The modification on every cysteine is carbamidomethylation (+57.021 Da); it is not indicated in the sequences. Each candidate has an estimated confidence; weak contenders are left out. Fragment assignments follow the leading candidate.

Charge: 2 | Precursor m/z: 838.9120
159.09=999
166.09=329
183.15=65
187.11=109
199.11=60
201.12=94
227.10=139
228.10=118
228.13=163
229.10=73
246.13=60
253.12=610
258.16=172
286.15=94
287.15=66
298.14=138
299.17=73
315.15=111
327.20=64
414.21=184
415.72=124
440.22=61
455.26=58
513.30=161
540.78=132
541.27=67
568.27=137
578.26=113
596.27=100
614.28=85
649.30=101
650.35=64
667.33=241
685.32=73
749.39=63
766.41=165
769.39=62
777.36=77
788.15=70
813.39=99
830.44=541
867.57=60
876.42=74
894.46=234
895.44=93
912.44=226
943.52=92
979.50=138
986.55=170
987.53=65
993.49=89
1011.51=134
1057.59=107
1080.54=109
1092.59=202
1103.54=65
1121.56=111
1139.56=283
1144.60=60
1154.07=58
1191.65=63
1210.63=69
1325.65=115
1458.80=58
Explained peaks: 166.09 y(1) +F; 253.12 y(2) +S; 614.28 b(7); 685.32 b(8) +A; 813.39 b(9) +Q; 912.44 b(10) +V; 1011.51 b(11) +V; 1139.56 b(12) +Q; 1325.65 b(13) +W; 649.30 y(5)-NH3; 228.10 b(3)-H2O; 596.27 b(7)-H2O; 993.49 b(11)-H2O; 1121.56 b(12)-H2O; 298.14 PEA internal; 299.17 AQV internal; 327.20 QVV internal; 414.21 VQW internal; 440.22 PEAAA internal; 455.26 QVVQ internal; 568.27 PEAAAQ internal; 159.09 immonium W
Candidate: GSTPEAAAQVVQWVSF
Confidence in the match: 0.99
Modified residues: none | Formula: C76H113N19O24 | Calculated mass: 1675.8206 Da | Explained intensity: 47% | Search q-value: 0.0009 | Residues whose order the peaks leave open: G1-A7

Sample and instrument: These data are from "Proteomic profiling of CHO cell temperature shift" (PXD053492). The analysed material came from Cricetulus griseus. The sample: strain: CHO-K1 (monoclonal antibody producing); material: cells; medium: SFM-II; treatment: temperature shift to 31 °C. Protein cleavage by trypsin. Spectra were recorded on Orbitrap Eclipse using HCD fragmentation.